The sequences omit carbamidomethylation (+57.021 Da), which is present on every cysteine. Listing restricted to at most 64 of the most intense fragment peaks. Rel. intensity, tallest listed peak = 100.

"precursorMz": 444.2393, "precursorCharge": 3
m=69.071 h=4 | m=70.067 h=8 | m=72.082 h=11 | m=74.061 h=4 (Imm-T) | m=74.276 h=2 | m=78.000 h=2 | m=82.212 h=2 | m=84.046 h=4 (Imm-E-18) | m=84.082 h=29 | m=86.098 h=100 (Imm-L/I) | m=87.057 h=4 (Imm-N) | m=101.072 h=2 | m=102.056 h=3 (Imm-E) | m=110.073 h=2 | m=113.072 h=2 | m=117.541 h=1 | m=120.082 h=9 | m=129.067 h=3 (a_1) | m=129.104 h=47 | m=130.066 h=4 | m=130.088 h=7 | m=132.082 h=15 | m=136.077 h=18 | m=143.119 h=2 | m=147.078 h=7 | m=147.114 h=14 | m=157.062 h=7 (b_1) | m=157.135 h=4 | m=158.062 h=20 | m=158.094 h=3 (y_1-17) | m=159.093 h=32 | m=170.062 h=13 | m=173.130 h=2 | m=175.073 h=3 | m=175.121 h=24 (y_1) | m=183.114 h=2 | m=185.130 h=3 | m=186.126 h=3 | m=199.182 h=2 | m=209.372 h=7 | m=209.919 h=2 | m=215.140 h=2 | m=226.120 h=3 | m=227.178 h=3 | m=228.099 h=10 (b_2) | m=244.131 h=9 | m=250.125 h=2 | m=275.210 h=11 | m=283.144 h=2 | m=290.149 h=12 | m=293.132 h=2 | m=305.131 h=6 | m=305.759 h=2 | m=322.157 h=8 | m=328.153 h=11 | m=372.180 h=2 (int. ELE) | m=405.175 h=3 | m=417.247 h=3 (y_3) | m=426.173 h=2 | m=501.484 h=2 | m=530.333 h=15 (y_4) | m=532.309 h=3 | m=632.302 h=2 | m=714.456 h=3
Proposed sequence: (ac)-NAELETTLLER [99%]
Modified residues: acetylation on the N-terminus
Chemical formula: C56H95N15O22
Calculated monoisotopic mass: 1329.6776 Da
Precursor error: +13.9 ppm
Explained intensity: 33%
Observed mass: 1329.696 Da
Residues whose order the peaks leave open: E3-T7, L9-E10

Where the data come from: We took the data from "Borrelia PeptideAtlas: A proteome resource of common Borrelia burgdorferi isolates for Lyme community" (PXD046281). In terms of species, the sample is from Borreliella burgdorferi. The sample: strain: B31; time: stationary phase; method: Q Exactive.